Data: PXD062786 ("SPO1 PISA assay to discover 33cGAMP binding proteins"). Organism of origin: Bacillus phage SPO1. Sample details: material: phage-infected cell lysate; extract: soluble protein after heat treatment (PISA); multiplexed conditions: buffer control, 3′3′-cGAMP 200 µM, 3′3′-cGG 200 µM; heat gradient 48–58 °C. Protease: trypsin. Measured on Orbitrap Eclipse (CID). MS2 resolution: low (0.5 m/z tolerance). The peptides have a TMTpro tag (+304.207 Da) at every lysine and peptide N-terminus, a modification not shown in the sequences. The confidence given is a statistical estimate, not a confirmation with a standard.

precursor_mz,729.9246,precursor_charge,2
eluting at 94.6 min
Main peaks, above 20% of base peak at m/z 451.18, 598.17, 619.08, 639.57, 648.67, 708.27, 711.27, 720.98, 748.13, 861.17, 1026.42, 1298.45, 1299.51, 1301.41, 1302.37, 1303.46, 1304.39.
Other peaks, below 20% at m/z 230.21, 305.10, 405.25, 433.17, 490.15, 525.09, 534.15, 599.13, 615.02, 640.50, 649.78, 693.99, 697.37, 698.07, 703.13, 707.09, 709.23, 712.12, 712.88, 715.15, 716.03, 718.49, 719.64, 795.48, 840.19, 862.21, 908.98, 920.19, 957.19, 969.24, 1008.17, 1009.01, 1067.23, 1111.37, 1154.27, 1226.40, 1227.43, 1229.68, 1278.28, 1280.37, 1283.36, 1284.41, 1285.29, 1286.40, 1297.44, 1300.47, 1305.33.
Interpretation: QGEELFK
ID confidence: confident, 99%
Modified residues: only the fixed ones
Formula: C54[13C]14H109N11[15N]4O19
Monoisotopic mass: 1457.8375 Da
Precursor error: -2.0 ppm
Bonds covered: 6 of 6
Precursor neutral mass: 1457.835 Da
Stretches of unproven order: none
Peak labels: 451.18 [y1], 598.17 [y2], 711.27 [y3], 840.19 [y4], 969.24 [y5], 1026.42 [y6], 490.15 [b2], 619.08 [b3], 748.13 [b4], 861.17 [b5], 1008.17 [b6], 405.25 [a1], 433.17 [b1 or y1-H2O], 720.98 [precursor-H2O++], 599.13 [y2 iso1], 712.12 [y3 iso1], 862.21 [b5 iso1], 1009.01 [b6 iso1]